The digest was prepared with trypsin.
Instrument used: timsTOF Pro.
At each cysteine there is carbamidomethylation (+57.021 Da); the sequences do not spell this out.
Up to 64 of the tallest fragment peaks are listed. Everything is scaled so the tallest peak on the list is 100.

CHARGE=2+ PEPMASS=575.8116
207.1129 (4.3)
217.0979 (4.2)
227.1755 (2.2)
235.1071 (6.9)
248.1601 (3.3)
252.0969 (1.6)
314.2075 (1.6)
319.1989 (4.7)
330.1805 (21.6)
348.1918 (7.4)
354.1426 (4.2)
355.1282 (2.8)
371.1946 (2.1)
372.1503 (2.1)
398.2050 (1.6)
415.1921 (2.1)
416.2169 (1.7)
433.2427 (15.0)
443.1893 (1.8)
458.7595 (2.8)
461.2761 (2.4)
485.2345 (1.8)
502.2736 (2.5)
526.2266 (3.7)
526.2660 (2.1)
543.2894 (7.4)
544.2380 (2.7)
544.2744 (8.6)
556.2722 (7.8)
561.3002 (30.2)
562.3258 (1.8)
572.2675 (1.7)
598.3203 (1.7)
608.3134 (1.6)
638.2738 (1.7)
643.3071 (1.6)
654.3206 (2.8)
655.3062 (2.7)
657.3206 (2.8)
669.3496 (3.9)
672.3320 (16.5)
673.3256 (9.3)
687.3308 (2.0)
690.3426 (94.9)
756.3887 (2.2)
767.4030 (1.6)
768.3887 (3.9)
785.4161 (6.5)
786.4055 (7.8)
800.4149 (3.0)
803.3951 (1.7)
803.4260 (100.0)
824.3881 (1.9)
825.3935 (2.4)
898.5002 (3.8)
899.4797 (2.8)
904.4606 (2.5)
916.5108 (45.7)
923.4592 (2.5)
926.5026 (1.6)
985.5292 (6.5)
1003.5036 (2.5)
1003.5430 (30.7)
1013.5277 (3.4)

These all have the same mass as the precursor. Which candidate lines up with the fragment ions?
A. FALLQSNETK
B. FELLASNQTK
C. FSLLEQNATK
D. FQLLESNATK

C, peptide FSLLEQNATK.

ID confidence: 0.99
Peak labels:
a2	207.1129
b2-H2O	217.0979
internal LL	227.1755
b2	235.1071
y2	248.1601
internal SLL	314.2075
y3	319.1989
b3-H2O	330.1805
b3	348.1918
internal EQN-H2O	354.1426
internal LEQ	371.1946
internal EQN	372.1503
internal QNAT	415.1921
y4-NH3	416.2169
y4	433.2427
internal EQNA	443.1893
y8++	458.7595
b4	461.2761
internal LEQN	485.2345
y9++	502.2736
y5-H2O	543.2894
y5-NH3	544.2744
y5	561.3002
y6-H2O	672.3320
y6	690.3426
y7-H2O	785.4161
y7-NH3	786.4055
y7	803.4260
y8-H2O	898.5002
y8-NH3	899.4797
y8	916.5108
y9-H2O	985.5292
y9	1003.5430